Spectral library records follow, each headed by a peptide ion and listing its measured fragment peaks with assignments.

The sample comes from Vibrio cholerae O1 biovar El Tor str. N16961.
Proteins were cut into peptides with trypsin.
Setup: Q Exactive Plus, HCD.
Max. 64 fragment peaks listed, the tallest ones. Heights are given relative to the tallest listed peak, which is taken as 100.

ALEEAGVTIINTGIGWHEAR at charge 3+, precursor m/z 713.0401
102.054 (15) [immonium E]
110.071 (19) [immonium H]
120.080 (57)
129.102 (39)
136.075 (58)
157.132 (100) [a2]
157.145 (6)
159.091 (6) [immonium W]
173.127 (8) [internal VT-CO]
175.118 (19) [y1]
185.127 (64) [b2]
187.143 (22) [internal TI-CO]
201.122 (20) [internal VT]
215.136 (28) [internal TI]
216.097 (9) [internal NT]
228.132 (7) [internal IN]
231.096 (6) [internal EE-CO]
240.132 (7) [internal GVT-H2O]
241.081 (6) [internal EE-H2O]
243.131 (16) [internal LE]
244.165 (15)
246.154 (15) [y2]
258.143 (19) [internal GVT]
259.091 (19) [internal EE]
283.142 (23)
311.169 (8) [internal INT-H2O]
312.117 (16) [internal EEA-H2O]
314.170 (8) [b3]
329.180 (8) [internal INT]
330.127 (16) [internal EEA]
339.163 (16)
369.139 (9)
371.226 (6) [internal GVTI]
375.194 (8) [y3]
440.211 (15)
442.266 (7) [internal TIIN]
488.232 (16)
512.255 (22) [y4]
613.325 (33)
614.317 (6)
627.314 (7) [y11^2]
627.821 (7) [y11^2+i]
717.380 (6)
725.873 (7) [y13-NH3^2]
734.379 (17) [y13^2]
741.418 (7)
755.351 (60) [y6]
845.439 (6)
868.431 (8) [y7]
894.457 (6)
915.425 (10)
915.900 (8)
925.457 (49) [y8]
968.495 (17)
1019.497 (6)
1026.506 (34) [y9]
1027.496 (15)
1123.528 (16) [y10-NH3]
1140.544 (78) [y10]
1236.597 (7) [y11-NH3]
1253.633 (59) [y11]
1366.712 (14) [y12]
1367.695 (7)
1467.764 (14) [y13]
Confidence: 99%